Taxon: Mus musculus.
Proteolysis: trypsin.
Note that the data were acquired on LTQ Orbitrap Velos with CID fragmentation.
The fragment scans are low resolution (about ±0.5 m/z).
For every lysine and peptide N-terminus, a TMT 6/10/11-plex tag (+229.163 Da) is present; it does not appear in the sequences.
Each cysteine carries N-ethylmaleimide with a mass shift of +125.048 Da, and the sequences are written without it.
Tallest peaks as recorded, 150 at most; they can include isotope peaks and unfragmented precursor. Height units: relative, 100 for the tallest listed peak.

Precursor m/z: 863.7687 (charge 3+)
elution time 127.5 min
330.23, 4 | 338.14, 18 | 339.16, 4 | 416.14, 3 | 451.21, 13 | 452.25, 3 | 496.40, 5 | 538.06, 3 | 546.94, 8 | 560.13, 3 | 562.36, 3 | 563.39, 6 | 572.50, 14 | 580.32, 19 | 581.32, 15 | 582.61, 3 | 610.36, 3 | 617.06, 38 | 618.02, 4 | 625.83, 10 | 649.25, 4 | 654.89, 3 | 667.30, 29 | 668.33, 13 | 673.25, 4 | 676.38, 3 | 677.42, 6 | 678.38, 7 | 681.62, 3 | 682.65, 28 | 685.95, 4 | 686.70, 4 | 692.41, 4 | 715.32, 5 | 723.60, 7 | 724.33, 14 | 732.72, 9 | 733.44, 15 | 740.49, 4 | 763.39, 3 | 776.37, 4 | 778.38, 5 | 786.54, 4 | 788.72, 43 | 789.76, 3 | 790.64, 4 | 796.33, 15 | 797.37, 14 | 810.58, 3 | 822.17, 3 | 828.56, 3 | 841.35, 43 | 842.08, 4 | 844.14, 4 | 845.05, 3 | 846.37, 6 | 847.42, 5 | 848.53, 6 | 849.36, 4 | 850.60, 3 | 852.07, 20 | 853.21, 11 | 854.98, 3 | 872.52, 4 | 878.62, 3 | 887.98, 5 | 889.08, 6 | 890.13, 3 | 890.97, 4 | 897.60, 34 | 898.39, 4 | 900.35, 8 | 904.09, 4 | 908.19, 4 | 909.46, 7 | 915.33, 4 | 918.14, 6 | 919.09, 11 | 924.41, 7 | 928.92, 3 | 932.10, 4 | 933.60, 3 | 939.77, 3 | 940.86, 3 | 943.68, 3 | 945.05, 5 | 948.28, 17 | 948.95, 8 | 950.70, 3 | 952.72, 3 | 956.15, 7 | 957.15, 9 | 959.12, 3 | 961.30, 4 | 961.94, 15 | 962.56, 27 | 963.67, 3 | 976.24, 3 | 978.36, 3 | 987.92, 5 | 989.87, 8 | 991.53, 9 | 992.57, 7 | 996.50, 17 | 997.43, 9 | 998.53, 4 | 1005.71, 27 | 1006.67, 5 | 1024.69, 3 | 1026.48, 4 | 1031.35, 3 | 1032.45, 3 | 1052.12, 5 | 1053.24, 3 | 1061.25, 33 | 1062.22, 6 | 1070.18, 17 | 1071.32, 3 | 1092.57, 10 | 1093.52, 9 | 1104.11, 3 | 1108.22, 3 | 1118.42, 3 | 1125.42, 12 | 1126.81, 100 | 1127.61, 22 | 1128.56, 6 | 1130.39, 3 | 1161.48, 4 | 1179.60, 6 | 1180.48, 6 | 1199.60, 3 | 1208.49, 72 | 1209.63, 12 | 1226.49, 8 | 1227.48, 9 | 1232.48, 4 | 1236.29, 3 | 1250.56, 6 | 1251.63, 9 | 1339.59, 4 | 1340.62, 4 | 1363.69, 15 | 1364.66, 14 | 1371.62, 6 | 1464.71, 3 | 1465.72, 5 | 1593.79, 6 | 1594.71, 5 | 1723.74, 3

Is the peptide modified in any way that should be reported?
No.

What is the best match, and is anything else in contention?
YAVLDEATSALTEEAESELYR - 0.99

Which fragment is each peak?
338.14: y2 | 451.21: y3 | 452.25: y3 isotope | 580.32: y4 | 617.06: b10-H2O++ | 625.83: b10++ | 649.25: y5-H2O | 667.30: y5 | 668.33: y5 isotope | 676.38: b4 | 682.65: b11++ | 724.33: b12-H2O++ or b12-NH3++ | 732.72: b12++ | 778.38: y6-H2O | 788.72: b13-H2O++ | 796.33: y6 | 897.60: b15++ | 961.94: b16++ | 991.53: b7 | 992.57: b7 isotope | 996.50: y8 | 997.43: y8 isotope | 1005.71: b17++ | 1061.25: b18-H2O++ | 1070.18: b18++ | 1092.57: b8 | 1093.52: b8 isotope | 1125.42: y9 | 1126.81: b19++ | 1179.60: b9 | 1208.49: b20++ | 1226.49: y10 | 1250.56: b10 | 1339.59: y11 | 1363.69: b11 | 1364.66: b11 isotope | 1464.71: b12 | 1593.79: b13 | 1594.71: b13 isotope

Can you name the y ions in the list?
y2, y3, y4, y5, y6, y8, y9, y10 and y11.

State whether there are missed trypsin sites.
None.

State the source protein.
Lysosomal cobalamin transporter ABCD4 (Abcd4, O89016), residues 544 to 564.